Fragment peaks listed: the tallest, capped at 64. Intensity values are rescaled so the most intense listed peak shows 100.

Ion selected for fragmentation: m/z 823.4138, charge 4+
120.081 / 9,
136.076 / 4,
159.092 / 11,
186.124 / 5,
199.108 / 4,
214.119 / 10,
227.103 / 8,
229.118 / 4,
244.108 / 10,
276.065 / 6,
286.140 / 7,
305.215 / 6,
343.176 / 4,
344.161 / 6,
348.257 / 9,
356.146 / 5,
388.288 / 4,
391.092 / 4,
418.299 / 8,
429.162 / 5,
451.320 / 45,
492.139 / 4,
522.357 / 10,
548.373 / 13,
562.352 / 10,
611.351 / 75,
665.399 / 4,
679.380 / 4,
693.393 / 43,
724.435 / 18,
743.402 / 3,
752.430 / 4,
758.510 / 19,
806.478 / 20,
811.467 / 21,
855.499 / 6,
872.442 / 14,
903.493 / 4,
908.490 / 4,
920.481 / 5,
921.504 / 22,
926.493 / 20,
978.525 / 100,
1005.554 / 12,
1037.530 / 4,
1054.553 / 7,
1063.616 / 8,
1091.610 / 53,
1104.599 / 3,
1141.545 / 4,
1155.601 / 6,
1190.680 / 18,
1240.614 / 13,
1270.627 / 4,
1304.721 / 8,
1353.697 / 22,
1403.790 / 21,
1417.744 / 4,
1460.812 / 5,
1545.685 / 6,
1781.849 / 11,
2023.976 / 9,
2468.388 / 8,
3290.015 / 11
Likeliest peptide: [+304.2071]-LSGMLDGLVNVGWVDC[+57.0215]DTQDSLC[+57.0215]K[+304.2071]
Posterior probability: 0.99
Not ruled out: none close
Modifications: a TMTpro tag on the N-terminus, carbamidomethylation on C16, carbamidomethylation on C23 and a TMTpro tag on K24
Calculated mass: 3289.6278 Da
Mass error: -0.5 ppm
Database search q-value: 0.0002
Peak identities: imm(W) 159.092, internal-VN-CO 186.124, internal-VN 214.119, internal-LD 229.118, internal-GW 244.108, internal-DC[+57.0215] 276.065, internal-LDG 286.140, cleaved tag 305.215, internal-VGW 343.176, internal-DC[+57.0215]D 391.092, b(1) 418.299, y(1) 451.320, internal-DC[+57.0215]DT 492.139, b(3) 562.352, y(2) 611.351, a(4) 665.399, b(4) 693.393, y(3) 724.435, b(5) 806.478, y(4) 811.467, b(6)-H2O 903.493, y(5)-H2O 908.490, b(6) 921.504, y(5) 926.493, b(7) 978.525, y(6)-NH3 1037.530, y(6) 1054.553, a(8) 1063.616, b(8) 1091.610, y(7) 1155.601, b(9) 1190.680, y(8) 1270.627, b(10) 1304.721, b(11) 1403.790, b(12) 1460.812, y(10) 1545.685

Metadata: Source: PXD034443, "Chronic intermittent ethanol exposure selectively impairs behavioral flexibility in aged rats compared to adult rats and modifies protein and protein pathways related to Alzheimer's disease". Organism: Rattus norvegicus. Recorded for this sample: material: hippocampus; time: aged (70 weeks old at start); tmt mix: ethanol gavage and water gavage rats; fraction: 9. Proteolysis: trypsin. Analysis was carried out on Q Exactive HF.